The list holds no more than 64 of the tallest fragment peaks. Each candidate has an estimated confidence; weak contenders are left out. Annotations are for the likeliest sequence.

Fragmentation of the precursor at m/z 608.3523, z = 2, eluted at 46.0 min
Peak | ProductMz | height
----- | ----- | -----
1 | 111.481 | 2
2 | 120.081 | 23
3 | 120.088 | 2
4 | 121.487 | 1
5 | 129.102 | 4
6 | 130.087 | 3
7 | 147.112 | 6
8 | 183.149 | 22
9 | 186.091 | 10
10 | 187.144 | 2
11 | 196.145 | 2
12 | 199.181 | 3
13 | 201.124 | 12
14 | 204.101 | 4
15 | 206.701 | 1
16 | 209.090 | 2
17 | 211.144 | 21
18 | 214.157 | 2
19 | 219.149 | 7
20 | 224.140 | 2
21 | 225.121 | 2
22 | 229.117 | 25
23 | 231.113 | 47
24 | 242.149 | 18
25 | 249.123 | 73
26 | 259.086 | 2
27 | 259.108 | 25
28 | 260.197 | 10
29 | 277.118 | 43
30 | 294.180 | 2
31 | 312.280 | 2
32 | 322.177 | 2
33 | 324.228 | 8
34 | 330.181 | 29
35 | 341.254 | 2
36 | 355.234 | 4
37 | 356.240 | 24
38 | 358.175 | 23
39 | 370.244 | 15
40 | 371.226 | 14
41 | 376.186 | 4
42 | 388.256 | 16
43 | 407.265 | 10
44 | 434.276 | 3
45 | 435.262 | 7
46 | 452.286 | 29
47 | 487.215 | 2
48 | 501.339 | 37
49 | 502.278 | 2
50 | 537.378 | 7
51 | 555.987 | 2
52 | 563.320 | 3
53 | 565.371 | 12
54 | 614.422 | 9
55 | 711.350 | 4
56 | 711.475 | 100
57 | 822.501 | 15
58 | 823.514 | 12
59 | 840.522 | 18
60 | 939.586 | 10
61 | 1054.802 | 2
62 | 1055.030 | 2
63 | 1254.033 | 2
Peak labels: 147.112 (y1 +K) | 260.197 (y2 +I) | 388.256 (y3 +Q) | 501.339 (y4 +I) | 614.422 (y5 +I) | 711.475 (y6 +P) | 356.240 (y6²⁺) | 840.522 (y7 +E) | 939.586 (y8 +V) | 277.118 (b2 +EF) | 376.186 (b3 +V) | 129.102 (y1-H2O) | 130.087 (y1-NH3) | 370.244 (y3-H2O) | 371.226 (y3-NH3) | 822.501 (y7-H2O) | 259.108 (b2-H2O) | 358.175 (b3-H2O) | 487.215 (b4-H2O) | 249.123 (a2) | 183.149 (int. PI-CO) | 201.124 (int. VE-CO) | 211.144 (int. PI) | 214.157 (int. IQ-CO) | 229.117 (int. VE) | 242.149 (int. IQ) | 324.228 (int. PII) | 355.234 (int. IIQ) | 452.286 (int. PIIQ) | 565.371 (int. PIIQI) | 120.081 (imm(F))
Proposed peptides:
#1 EFVEPIIQIK (confidence 0.99)
Calculated monoisotopic mass: 1214.6911 Da; Error: -0.8 ppm; Matched intensity: 78%; Bonds covered: 8 of 9; From protein: Multimerin-1 (MMRN1, Q13201); Location: 965-974; Protein's organism: Homo sapiens; Measured neutral mass: 1214.690 Da; Stretches of unproven order: E1-F2

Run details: Sample from Homo sapiens. The spectra were recorded with HCD fragmentation.